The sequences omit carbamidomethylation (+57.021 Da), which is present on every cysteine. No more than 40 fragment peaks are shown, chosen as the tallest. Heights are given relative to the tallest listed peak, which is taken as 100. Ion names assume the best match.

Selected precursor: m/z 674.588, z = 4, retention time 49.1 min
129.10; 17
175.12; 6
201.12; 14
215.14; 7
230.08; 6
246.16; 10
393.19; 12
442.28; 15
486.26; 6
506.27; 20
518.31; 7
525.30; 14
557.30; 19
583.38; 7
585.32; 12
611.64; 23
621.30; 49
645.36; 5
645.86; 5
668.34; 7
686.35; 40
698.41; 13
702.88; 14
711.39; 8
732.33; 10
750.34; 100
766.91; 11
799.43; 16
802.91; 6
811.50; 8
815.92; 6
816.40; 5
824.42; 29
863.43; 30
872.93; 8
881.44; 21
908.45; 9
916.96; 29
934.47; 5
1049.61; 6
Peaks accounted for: y1 +R 175.12, y2 +A 246.16, y3 +M[Oxidation] 393.19, y4 +L 506.27, y5 +D 621.30, y6 +E 750.34, y7 +L 863.43, y8 +A 934.47, b4 486.26, b5 +V 585.32, b6 +L 698.41, b7 +L 811.50, b11++ 645.36, b12++ +D 702.88, b13++ +Q 766.91, b14++ +D 824.42, b15++ +N 881.44, b16++ +A 916.96, b16+++ 611.64, y4-CH4SO 442.28, y5-CH4SO 557.30, y6-CH4SO 686.35, y6-H2O 732.33, y7-CH4SO 799.43, b15-NH3++ 872.93, b16-NH3++ 908.45, a2 201.12, int ND 230.08, b11++ M+1 645.86
Suggested sequence: DIKEVLLLHNNDQDNALEDLM[Oxidation]AR [99%]
PTMs: oxidation on M21
Formula: C113H187N33O41S
Monoisotopic mass: 2694.3283 Da
Explained intensity: 86%
Protein match: Ubiquitin-associated protein 1 (UBAP1, Q9NZ09)
Taxon: Homo sapiens

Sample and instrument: Sample organism: Homo sapiens. Proteolysis was carried out with trypsin. Method used for fragmentation: HCD.